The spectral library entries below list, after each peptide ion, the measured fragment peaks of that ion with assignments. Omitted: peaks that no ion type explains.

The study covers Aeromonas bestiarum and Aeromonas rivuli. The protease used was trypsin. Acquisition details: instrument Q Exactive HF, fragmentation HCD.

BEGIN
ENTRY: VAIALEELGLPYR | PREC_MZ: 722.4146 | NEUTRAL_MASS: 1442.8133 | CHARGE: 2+
#Peak m/z	Abundance	ion
136.076	18	imm(Y)
143.118	61	a2
157.134	100	internal AI-CO
158.093	12	y1-NH3
171.113	93	b2
175.119	91	y1
185.129	82	internal AI
215.139	18	internal LE-CO
243.134	18	internal LE
256.166	47	internal AIA
284.197	69	b3
314.171	13	internal ALE
327.238	13	a4
355.235	34	b4
418.209	32	y3-NH3
435.235	67	y3
548.322	14	y4
605.342	68	y5
718.423	22	y6
847.470	20	y7
976.510	27	y8
1089.591	11	y9
1160.634	17	y10
END
Confidence: 99%

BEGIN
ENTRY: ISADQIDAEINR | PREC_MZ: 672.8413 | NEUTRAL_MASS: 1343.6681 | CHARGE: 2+
#Peak m/z	Abundance	ion
131.082	45	internal SA-CO
141.065	24	internal SA-H2O
159.077	61	internal SA
173.129	97	a2
175.119	100	y1
183.113	94	b2-H2O
187.071	43	internal AD
201.123	77	b2
244.093	59	internal DQ
254.149	38	b3-H2O
272.136	16	y2-NH3
274.102	47	internal SAD
289.162	33	y2
315.129	31	internal ADQ
385.221	14	y3-NH3
387.188	17	b4
402.162	22	internal SADQ
402.247	54	y3
498.220	15	b5-NH3
531.290	21	y4
602.327	94	y5
717.353	92	y6
830.439	54	y7
941.468	15	y8-NH3
958.494	19	y8
1231.589	19	y11
END
Confidence: 99%

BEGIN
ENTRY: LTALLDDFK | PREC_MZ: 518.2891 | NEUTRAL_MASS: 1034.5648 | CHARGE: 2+
#Peak m/z	Abundance	ion
120.081	46	imm(F)
129.102	87	y1-H2O
130.086	28	y1-NH3
145.097	22	internal TA-CO
147.113	58	y1
157.133	36	internal AL-CO
173.092	13	internal TA
185.129	25	internal AL
187.143	96	a2
197.128	100	b2-H2O
215.139	31	b2
268.166	32	b3-H2O
294.181	71	y2
344.145	20	internal LDD
409.208	16	y3
637.320	17	y5
750.402	17	y6
821.440	16	y7
END
Confidence: 99%